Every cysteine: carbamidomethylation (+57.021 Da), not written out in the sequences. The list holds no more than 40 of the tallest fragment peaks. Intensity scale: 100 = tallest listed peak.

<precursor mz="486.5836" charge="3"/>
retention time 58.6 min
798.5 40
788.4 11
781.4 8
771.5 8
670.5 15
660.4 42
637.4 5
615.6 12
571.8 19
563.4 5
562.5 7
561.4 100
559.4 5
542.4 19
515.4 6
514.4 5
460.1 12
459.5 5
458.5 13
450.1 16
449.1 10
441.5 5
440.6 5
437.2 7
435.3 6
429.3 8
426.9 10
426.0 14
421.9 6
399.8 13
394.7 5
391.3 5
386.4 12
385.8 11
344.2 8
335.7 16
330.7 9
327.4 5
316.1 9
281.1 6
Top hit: WELLQQVDTST(-h2o)R [long shot, 30%]; WELLQQVDT(-h2o)STR [long shot, 20%]; WELLQQVDTS(-h2o)TR [long shot, 20%]; WELLQQVD(-h2o)TSTR [long shot, 15%]
Measured neutral mass: 1456.729 Da
Fragment ions for the leading candidate:
ion	m/z
b2	316.1
y6 2+	330.7
y7-H2O 2+	385.8
y7 2+	394.7
b6 2+	399.8
b3	429.3
y9 2+	515.4
b4	542.4
y5	561.4
y5 iso1	562.5
y10 2+	571.8
y6	660.4
b5	670.5
y7-NH3	771.5
b6-NH3	781.4
y7	788.4
b6	798.5

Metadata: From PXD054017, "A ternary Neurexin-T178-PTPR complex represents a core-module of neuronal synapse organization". Organisms in this study: Mus musculus and Rattus norvegicus. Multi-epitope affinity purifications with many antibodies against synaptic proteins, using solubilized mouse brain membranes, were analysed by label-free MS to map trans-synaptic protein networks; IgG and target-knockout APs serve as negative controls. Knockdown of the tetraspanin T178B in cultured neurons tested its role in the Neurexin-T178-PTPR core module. Sample details: material: brain membrane fraction; treatment: affinity purification with anti-XKR6; method: Orbitrap Elite, CID top10. Protein digestion was performed with trypsin. MS2 resolution: low (0.5 m/z tolerance).